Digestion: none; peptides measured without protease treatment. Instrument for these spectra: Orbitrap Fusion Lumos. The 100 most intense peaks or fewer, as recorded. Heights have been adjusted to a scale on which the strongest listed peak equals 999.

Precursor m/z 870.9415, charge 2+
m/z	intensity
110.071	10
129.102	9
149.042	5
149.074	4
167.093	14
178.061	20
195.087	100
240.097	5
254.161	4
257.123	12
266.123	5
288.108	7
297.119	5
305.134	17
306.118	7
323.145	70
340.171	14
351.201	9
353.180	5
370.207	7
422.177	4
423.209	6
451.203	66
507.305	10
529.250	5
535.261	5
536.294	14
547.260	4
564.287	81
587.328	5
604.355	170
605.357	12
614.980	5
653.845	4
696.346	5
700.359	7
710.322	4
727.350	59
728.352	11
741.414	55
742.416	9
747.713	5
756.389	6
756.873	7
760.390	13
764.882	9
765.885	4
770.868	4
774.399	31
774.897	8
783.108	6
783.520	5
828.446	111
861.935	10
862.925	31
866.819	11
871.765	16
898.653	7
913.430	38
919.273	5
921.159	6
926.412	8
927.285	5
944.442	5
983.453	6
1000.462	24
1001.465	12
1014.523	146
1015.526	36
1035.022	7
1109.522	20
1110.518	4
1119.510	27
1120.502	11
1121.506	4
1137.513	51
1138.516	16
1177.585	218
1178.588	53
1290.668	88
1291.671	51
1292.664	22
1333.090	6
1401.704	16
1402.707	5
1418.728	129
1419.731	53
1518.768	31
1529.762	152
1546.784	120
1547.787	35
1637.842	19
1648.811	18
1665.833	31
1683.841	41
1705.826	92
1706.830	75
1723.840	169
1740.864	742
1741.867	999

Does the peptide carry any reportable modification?
No, nothing to report.

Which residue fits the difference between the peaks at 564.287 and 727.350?
Between the peaks lies a gap of 163.063, matching tyrosine (Y), for which the residue mass is 163.063.

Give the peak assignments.
351.201 (y3+ +KFG), 507.305 (y4+ +R), 604.355 (y5+ +P), 741.414 (y6+ +H), 828.446 (y7+ +S), 1014.523 (y8+ +W), 1177.585 (y9+ +Y), 1290.668 (y10+ +L), 1418.728 (y11+ +Q), 1546.784 (y12+ +Q), 1683.841 (y13+ +H), 195.087 (b2+ +GH), 323.145 (b3+ +Q), 451.203 (b4+ +Q), 564.287 (b5+ +L), 727.350 (b6+ +Y), 913.430 (b7+ +W), 1000.462 (b8+ +S), 1137.513 (b9+ +H), 1518.768 (b12+ +PRK), 1665.833 (b13+ +F), 587.328 (y5-NH3+), 1401.704 (y11-NH3+), 1529.762 (y12-NH3+), 305.134 (b3-H2O+), 306.118 (b3-NH3+), 547.260 (b5-NH3+), 710.322 (b6-NH3+), 1119.510 (b9-H2O+), 1648.811 (b13-NH3+), 167.093 (a2+), 423.209 (a4+), 536.294 (a5+), 1109.522 (a9+), 1637.842 (a13+), 861.935 (prec-H2O++), 1740.864 (prec+), 254.161 (int(PR)), 257.123 (int(QQ)), 266.123 (int(HQ)), 370.207 (int(QQL)), 110.071 (immonium H), 605.357 (y5+ 13C), 728.352 (b6+ 13C), 742.416 (y6+ 13C), 1001.465 (b8+ 13C), 1015.526 (y8+ 13C), 1110.518 (a9+ 13C), 1138.516 (b9+ 13C), 1178.588 (y9+ 13C), 1291.671 (y10+ 13C), 1292.664 (y10+ 13C2), 1402.707 (y11-NH3+ 13C), 1419.731 (y11+ 13C), 1547.787 (y12+ 13C), 1741.867 (prec+ 13C)

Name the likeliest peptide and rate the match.
1. GHQQLYWSHPRKFG, probability 99%